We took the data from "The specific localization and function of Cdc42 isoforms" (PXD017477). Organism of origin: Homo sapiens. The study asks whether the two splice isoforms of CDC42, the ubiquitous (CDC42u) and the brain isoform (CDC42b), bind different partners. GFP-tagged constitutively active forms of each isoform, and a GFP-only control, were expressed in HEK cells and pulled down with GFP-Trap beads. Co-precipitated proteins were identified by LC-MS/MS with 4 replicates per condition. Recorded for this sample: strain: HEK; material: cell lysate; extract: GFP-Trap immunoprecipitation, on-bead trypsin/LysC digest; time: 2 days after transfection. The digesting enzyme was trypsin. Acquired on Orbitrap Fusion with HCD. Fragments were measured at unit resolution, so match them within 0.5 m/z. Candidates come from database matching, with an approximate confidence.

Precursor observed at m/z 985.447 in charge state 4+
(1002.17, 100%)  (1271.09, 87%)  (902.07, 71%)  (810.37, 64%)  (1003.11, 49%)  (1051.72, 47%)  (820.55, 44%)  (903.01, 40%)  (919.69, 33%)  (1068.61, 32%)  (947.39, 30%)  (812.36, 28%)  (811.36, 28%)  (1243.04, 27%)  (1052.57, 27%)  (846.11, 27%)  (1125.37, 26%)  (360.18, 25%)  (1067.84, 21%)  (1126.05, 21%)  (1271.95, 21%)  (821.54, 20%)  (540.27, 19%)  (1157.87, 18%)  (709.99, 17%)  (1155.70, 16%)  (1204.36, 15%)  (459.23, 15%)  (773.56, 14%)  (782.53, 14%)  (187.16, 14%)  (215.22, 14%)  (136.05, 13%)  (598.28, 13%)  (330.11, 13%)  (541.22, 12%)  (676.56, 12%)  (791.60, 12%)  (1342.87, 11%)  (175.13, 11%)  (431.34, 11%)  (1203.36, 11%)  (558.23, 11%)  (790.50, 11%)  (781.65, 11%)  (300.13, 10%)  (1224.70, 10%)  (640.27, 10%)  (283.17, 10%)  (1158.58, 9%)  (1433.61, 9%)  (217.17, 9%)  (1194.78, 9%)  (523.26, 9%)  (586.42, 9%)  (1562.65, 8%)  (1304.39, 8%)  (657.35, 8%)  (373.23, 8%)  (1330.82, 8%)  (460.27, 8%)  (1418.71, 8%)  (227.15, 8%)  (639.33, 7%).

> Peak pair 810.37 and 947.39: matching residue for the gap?
A residue mass of 137.06, that of histidine (H), matches the observed gap of 137.02.

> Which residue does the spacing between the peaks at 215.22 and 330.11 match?
The observed gap, 114.89, agrees with the residue mass of aspartate (D), 115.03.

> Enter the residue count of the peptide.
The peptide is 33 residues long.

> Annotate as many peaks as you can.
175.13 = y1 +R, 598.28 = y4 +MYE, 810.37 = y6 +PD, 947.39 = y7 +H, 820.55 = y13²⁺, 902.07 = y14²⁺ +Y, 1002.17 = y16²⁺ +SL, 1051.72 = y17²⁺ +V, 1125.37 = y18²⁺ +F, 215.22 = b2 +LT, 330.11 = b3 +D, 1433.61 = b13, 1562.65 = b14 +E, 846.11 = b15²⁺ +Q, 919.69 = b16²⁺ +F, 1068.61 = b19²⁺ +VSL, 1158.58 = b30³⁺, 459.23 = b4-H2O, 187.16 = a2, 136.05 = immonium Y, 811.36 = y6 isotope

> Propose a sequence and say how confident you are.
- LTDFGAARELEDDEQFVSLYGTEEYLHPDMYER (0.99)